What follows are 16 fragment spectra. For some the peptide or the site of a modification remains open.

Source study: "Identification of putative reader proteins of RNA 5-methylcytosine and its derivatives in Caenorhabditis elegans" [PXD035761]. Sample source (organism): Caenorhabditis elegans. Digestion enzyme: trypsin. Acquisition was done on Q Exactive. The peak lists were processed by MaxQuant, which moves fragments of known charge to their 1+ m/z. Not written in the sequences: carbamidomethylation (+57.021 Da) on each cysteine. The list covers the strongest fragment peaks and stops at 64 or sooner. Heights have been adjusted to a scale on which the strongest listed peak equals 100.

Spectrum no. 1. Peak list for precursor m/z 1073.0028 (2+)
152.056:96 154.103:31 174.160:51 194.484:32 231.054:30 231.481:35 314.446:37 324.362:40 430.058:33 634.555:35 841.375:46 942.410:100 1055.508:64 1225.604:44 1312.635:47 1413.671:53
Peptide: [-17.0265]-QYIDGTATSGLLTDYTESAR
Certainty: 90%
PTMs: cyclisation to pyroglutamate on the N-terminus
Protein match: Cell division cycle 5-like protein (cdc-5l, G5EFC4)
Fragment ions: 841.375 [y7] | 942.410 [y8] | 1055.508 [y9] | 1225.604 [y11] | 1312.635 [y12] | 1413.671 [y13]

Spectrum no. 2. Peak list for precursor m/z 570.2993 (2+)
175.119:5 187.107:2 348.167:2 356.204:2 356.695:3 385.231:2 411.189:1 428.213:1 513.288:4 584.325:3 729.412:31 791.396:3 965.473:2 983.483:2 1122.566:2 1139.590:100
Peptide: [-17.0265]-QLADQAQARR
Certainty: 60%
Lower-ranked matches: another sequence or form (40%)
Fragment ions: 175.119 [y1] | 356.204 [int QAR] | 356.695 [y6-NH3^2] | 385.231 [y3-NH3] | 411.189 [b4] | 428.213 [int LADQ] | 513.288 [y4-NH3] | 584.325 [y5-NH3] | 729.412 [y6] | 965.473 [b9] | 1139.590 [precursor]

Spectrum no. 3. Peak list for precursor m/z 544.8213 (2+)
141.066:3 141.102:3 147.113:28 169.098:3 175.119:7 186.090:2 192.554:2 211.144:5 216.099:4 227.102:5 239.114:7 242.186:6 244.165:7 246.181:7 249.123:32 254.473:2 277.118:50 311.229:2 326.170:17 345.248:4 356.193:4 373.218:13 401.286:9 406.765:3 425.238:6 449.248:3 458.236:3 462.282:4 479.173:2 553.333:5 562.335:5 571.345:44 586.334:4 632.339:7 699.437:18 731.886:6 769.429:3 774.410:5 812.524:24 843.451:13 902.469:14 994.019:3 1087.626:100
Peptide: FEIKPEVVK
Certainty: 99%
PTMs: none
Protein match: Vitellogenin-6 (vit-6, P18948)
Fragment ions: 147.113 [y1] | 227.102 [int PE] | 242.186 [int IK] | 246.181 [y2] | 249.123 [a2] | 277.118 [b2] | 326.170 [int PEV] | 345.248 [y3] | 406.765 [y7^2] | 425.238 [int PEVV] | 462.282 [y8-H2O^2] | 553.333 [y5-H2O] | 571.345 [y5] | 699.437 [y6] | 812.524 [y7]

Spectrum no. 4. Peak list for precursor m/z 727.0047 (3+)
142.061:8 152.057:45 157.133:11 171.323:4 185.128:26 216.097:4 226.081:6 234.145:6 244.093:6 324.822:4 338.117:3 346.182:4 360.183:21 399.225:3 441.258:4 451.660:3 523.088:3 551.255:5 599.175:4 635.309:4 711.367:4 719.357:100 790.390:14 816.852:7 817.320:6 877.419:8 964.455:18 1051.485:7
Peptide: LAVDSGPASSDQSSSAPASTESK
Certainty: 90%
PTMs: none
Protein match: Uncharacterized protein (B0379.7, Q9U3S6)
Fragment ions: 157.133 [a2] | 185.128 [b2] | 216.097 [int QS] | 234.145 [y2] | 244.093 [int DQ] | 360.183 [y7^2] | 399.225 [b4] | 711.367 [b8] | 719.357 [y7] | 790.390 [y8] | 877.419 [y9] | 964.455 [y10] | 1051.485 [y11]

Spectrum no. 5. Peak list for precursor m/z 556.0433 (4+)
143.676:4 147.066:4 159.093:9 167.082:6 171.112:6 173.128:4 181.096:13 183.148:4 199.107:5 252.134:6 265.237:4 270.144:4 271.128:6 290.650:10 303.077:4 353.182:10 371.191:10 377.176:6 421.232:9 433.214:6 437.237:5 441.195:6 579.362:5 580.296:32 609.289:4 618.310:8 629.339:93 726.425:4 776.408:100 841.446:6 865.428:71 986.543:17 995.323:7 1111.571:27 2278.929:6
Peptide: RFPIDFPLPTATPSTPGGHGR
Certainty: 90%
PTMs: none
Protein match: Cytosolic carboxypeptidase 1 (ccpp-1, O76373)
Fragment ions: 171.112 [int PT-CO] | 181.096 [int PT-H2O] | 199.107 [int PT] | 252.134 [int PTA-H2O] | 270.144 [int PTA] | 290.650 [y6^2] | 371.191 [int PTAT] | 433.214 [y9^2] | 437.237 [b7^2] | 580.296 [y6] | 618.310 [y13^2] | 629.339 [b5] | 776.408 [b6] | 865.428 [y9] | 986.543 [b8]

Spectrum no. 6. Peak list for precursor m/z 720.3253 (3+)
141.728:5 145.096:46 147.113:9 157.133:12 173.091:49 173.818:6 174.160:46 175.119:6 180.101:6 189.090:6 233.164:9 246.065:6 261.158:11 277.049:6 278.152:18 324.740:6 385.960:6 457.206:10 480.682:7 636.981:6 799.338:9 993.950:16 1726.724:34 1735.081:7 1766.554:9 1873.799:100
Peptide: TAIFEMEESRNDTEEVMK
Certainty: 90%
PTMs: none
Protein match: RNA helicase (ddx-46, Q965K2)
Fragment ions: 145.096 [a2] | 147.113 [y1] | 173.091 [b2] | 233.164 [int IF-CO] | 261.158 [int IF] | 278.152 [y2] | 799.338 [y13^2] | 993.950 [y16^2] | 1726.724 [y14] | 1873.799 [y15]

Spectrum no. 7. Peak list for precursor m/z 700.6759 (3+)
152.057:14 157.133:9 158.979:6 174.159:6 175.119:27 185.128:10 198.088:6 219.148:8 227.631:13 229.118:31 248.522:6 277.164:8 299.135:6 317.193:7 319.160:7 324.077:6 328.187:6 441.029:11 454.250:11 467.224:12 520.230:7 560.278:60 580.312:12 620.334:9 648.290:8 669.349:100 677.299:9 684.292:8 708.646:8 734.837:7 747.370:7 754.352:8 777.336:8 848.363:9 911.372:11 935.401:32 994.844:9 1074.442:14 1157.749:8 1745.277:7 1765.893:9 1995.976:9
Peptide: TDHLIVLTSNASAEQNCAR
Certainty: 90%
PTMs: only the fixed ones
Protein match: Major sperm protein (CELE_F21H7.5, O45386)
Fragment ions: 175.119 [y1] | 467.224 [b4] | 520.230 [y4] | 580.312 [b5] | 648.290 [y5] | 777.336 [y6] | 848.363 [y7] | 935.401 [y8]

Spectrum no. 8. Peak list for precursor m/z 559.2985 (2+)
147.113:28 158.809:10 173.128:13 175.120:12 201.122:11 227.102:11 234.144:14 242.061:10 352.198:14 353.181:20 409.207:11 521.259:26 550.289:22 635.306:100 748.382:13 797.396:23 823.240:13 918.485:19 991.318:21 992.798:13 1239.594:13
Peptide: QAAVIPEFDK
Certainty: 99%
PTMs: none
Protein match: MICOS complex subunit MIC60-2 (immt-2, Q9XXN2)
Fragment ions: 147.113 [y1] | 227.102 [int PE] | 352.198 [b4-H2O] | 353.181 [b4-NH3] | 409.207 [y3] | 550.289 [precursor-H2O^2] | 635.306 [y5] | 748.382 [y6] | 918.485 [y8]

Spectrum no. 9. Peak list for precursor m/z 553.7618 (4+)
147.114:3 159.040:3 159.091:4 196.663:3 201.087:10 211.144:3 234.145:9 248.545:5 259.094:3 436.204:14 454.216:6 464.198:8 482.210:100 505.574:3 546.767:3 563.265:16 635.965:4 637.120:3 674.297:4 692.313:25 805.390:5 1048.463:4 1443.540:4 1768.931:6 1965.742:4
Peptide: EELQHALDEAEAALEAEESK
Certainty: 90%
PTMs: none
Protein match: Myosin-4 (unc-54, P02566)
Fragment ions: 147.114 [y1] | 234.145 [y2] | 259.094 [b2] | 563.265 [y5] | 674.297 [y6-H2O] | 692.313 [y6] | 805.390 [y7] | 1048.463 [b9-NH3]

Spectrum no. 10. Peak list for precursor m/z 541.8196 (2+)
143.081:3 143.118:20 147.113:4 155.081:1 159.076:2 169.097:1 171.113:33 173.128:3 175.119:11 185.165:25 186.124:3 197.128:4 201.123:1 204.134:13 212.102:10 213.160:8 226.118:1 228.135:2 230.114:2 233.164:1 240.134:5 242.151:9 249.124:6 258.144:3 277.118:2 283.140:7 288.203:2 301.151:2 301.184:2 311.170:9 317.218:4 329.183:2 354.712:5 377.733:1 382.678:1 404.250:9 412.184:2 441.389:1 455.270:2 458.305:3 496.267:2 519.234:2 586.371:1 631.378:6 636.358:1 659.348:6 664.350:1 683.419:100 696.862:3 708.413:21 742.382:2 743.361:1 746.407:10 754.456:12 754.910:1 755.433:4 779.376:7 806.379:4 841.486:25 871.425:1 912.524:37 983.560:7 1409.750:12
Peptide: VAASAPQGILR
Certainty: 99%
PTMs: none
Protein match: Probable clathrin heavy chain 1 (chc-1, P34574)
Fragment ions: 143.081 [int AA] | 143.118 [a2] | 159.076 [int AS] | 169.097 [int AP] | 171.113 [b2] | 175.119 [y1] | 212.102 [int AAS-H2O] | 226.118 [int PQ] | 230.114 [int AAS] | 242.151 [b3] | 283.140 [int PQG] | 288.203 [y2] | 301.151 [int AASA] | 301.184 [a4] | 311.170 [b4-H2O] | 329.183 [b4] | 377.733 [y7^2] | 458.305 [y4] | 586.371 [y5] | 664.350 [b8-H2O] | 683.419 [y6] | 754.456 [y7] | 841.486 [y8] | 912.524 [y9] | 983.560 [y10]

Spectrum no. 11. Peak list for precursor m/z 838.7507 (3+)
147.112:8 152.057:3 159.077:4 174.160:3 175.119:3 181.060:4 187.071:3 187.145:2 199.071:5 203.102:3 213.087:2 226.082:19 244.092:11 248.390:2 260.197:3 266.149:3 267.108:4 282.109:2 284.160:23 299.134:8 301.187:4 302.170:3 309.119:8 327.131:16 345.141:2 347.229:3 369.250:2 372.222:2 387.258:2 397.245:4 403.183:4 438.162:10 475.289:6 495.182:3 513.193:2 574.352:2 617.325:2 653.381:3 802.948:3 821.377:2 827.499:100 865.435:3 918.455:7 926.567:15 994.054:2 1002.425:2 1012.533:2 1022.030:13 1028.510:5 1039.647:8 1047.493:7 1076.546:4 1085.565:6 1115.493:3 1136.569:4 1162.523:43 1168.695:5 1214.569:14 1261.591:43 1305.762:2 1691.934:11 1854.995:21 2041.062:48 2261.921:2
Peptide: ENTEGEYSGIEHEIVPGVVQSIK
Certainty: 99%
PTMs: none
Protein match: Probable isocitrate dehydrogenase [NAD] subunit alpha, mitochondrial (idha-1, Q93714)
Fragment ions: 147.112 [y1] | 159.077 [int EG-CO] | 187.071 [int EG] | 226.082 [b2-H2O] | 244.092 [b2] | 260.197 [y2] | 267.108 [int EH] | 327.131 [b3-H2O] | 345.141 [b3] | 347.229 [y3] | 475.289 [y4] | 513.193 [b5-H2O] | 574.352 [y5] | 653.381 [y12^2] | 802.948 [y15^2] | 827.499 [y8] | 926.567 [y9] | 1039.647 [y10] | 1076.546 [y20-H2O^2] | 1085.565 [y20^2] | 1168.695 [y11] | 1305.762 [y12] | 1691.934 [y16] | 1854.995 [y17] | 2041.062 [y19]

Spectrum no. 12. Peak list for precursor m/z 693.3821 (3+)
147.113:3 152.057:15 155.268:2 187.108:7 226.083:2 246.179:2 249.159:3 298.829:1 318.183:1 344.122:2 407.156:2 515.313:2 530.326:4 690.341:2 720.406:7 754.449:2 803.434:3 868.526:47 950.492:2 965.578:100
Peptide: LYQDIGLFYPPQIGQVVK
Certainty: 90%
PTMs: none
Protein match: Pescadillo homolog (lpd-7, Q95Y89)
Fragment ions: 147.113 [y1] | 246.179 [y2] | 249.159 [a2] | 318.183 [int GLF] | 407.156 [int YQD] | 530.326 [y5] | 690.341 [b6] | 754.449 [y7-NH3] | 803.434 [b7] | 868.526 [y8] | 950.492 [b8] | 965.578 [y9]

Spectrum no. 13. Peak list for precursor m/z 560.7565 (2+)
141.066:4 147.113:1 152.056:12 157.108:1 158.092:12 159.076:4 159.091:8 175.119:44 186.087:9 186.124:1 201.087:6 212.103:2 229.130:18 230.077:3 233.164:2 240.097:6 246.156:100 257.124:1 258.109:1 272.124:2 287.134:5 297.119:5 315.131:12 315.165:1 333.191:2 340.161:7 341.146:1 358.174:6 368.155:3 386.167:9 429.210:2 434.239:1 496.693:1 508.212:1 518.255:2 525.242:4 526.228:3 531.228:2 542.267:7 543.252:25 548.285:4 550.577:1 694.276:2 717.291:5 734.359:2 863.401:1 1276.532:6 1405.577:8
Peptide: EQEWNTWK
Certainty: 90%
PTMs: none
Protein match: Death domain-containing protein (thoc-1, Q9N5E3)
Fragment ions: 147.113 [y1] | 159.091 [immonium W] | 240.097 [b2-H2O] | 258.109 [b2] | 333.191 [y2] | 434.239 [y3] | 548.285 [y4] | 734.359 [y5] | 863.401 [y6]

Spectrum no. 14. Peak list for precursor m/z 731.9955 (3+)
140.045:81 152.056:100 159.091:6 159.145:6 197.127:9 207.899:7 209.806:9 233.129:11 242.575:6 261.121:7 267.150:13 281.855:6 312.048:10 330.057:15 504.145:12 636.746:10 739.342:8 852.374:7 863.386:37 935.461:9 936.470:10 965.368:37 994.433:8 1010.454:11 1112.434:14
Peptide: YDNRDWDFFPVGECFVK
Certainty: 90%
PTMs: only the fixed ones
Fragment ions: 159.091 [immonium W] | 197.127 [y3^2] | 739.342 [y6] | 935.461 [y8] | 936.470 [y8 isotope] | 965.368 [b7] | 1112.434 [b8]

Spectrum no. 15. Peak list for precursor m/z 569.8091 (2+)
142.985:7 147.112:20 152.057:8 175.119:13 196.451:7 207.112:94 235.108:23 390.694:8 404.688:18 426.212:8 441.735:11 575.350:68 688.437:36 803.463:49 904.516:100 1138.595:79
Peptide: AYTDLSTVLR
Certainty: 99%
PTMs: none
Protein match: Nucleolar protein 6 (nol-6, Q95XY4)
Fragment ions: 175.119 [y1] | 207.112 [a2] | 235.108 [b2] | 575.350 [y5] | 688.437 [y6] | 803.463 [y7] | 904.516 [y8]

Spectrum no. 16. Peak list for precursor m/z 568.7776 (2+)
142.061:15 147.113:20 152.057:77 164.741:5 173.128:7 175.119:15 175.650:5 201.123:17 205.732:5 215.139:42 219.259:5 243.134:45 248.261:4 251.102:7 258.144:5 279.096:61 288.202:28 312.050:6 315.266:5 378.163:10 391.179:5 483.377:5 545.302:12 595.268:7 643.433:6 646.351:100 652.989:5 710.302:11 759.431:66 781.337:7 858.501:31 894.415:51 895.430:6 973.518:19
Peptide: IELADGFDEK
Certainty: 99%
PTMs: none
Protein match: Intron-binding protein aquarius (emb-4, Q9U1Q7)
Fragment ions: 147.113 [y1] | 215.139 [a2] | 243.134 [b2] | 258.144 [y2-H2O] | 391.179 [y3] | 595.268 [y5] | 710.302 [y6] | 781.337 [y7] | 894.415 [y8]